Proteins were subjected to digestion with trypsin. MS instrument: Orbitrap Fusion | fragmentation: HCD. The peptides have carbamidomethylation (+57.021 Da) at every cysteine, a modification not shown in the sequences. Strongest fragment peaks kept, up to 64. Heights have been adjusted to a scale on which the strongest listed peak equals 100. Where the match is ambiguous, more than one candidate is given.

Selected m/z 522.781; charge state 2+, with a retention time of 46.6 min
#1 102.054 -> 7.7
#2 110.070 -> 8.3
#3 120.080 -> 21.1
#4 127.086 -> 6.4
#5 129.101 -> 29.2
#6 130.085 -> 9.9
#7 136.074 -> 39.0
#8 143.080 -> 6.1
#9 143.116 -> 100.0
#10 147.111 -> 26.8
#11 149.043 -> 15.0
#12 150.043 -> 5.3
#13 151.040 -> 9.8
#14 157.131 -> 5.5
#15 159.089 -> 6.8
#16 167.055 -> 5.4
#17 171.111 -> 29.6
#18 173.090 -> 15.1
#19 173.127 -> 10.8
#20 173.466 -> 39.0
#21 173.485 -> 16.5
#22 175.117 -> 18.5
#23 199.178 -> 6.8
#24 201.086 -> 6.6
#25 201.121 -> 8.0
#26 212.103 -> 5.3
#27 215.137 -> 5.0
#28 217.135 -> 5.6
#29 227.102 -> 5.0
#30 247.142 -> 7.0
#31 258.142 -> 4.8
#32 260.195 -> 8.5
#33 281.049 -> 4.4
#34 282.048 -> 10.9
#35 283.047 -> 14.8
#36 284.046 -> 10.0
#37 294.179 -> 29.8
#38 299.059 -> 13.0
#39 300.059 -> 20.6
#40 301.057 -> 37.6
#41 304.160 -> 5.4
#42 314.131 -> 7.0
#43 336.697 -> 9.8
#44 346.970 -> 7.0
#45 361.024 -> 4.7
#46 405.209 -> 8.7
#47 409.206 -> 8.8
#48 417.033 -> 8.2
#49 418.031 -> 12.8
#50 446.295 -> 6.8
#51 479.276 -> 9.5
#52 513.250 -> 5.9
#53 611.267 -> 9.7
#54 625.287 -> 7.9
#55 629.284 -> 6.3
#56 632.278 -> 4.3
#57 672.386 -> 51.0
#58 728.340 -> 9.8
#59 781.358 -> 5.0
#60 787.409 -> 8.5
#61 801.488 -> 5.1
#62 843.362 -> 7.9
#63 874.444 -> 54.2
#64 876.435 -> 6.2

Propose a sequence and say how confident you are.
AVSDPESLVK
ID confidence: confident, 99%

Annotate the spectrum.
E immonium at 102.05 | y1-H2O at 129.10 | y1-NH3 at 130.09 | a2 at 143.12 | y1 at 147.11 | b2 at 171.11 | b3 at 258.14 | int PES at 314.13 | y6 2+ at 336.70 | y4 at 446.30 | y6 at 672.39 | b8-H2O at 781.36 | y7 at 787.41 | y8 at 874.44

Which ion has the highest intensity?
At m/z 143.116 the ion is a2, which denotes the first 2 residues (AV), charge 1+, minus CO.

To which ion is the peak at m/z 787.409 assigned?
The identity of the m/z 787.409 peak is y7: the last 7 residues (DPESLVK), charge 1+.

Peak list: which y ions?
y1, y4, y6, y7 and y8.